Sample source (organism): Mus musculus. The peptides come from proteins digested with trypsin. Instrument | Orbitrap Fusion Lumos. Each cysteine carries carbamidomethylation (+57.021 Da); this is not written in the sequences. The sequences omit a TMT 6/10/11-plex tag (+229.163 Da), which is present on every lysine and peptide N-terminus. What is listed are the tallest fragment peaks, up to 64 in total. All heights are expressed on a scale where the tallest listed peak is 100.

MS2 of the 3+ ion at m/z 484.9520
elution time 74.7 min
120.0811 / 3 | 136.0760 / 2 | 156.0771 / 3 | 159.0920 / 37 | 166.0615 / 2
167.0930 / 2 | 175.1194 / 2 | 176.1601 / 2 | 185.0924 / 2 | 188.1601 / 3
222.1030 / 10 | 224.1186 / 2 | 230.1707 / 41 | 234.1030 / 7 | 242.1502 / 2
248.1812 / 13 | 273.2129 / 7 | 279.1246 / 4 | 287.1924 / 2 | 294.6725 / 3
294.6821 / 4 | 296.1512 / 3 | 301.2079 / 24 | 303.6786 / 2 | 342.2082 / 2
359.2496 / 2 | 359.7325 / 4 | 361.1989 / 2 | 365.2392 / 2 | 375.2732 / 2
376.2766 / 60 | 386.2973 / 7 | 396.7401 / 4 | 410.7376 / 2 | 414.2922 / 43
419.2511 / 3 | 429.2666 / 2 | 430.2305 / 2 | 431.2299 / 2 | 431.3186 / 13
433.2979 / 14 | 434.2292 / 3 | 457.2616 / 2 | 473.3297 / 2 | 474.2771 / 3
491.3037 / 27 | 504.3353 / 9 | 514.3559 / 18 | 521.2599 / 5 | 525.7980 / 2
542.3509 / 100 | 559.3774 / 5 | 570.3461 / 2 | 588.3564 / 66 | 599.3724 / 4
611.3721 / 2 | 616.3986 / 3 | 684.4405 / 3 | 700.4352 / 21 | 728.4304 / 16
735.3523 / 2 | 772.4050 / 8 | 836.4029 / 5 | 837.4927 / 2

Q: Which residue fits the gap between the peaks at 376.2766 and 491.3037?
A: Gap of 115.0271 observed, consistent with residue mass 115.0269 for aspartate (D).

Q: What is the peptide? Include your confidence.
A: ALQWHPDK (secure)

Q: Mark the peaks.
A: 376.2766 y1 | 491.3037 y2 | 588.3564 y3 | 294.6821 y3²⁺ | 301.2079 b1 | 414.2922 b2 | 542.3509 b3 | 728.4304 b4 | 359.2496 y1-NH3 | 474.2771 y2-NH3 | 570.3461 y3-H2O | 273.2129 a1 | 386.2973 a2 | 514.3559 a3 | 700.4352 a4 | 242.1502 internal LQ | 159.0920 immonium W | 230.1707 intact tag

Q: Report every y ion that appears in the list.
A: y1, y2 and y3.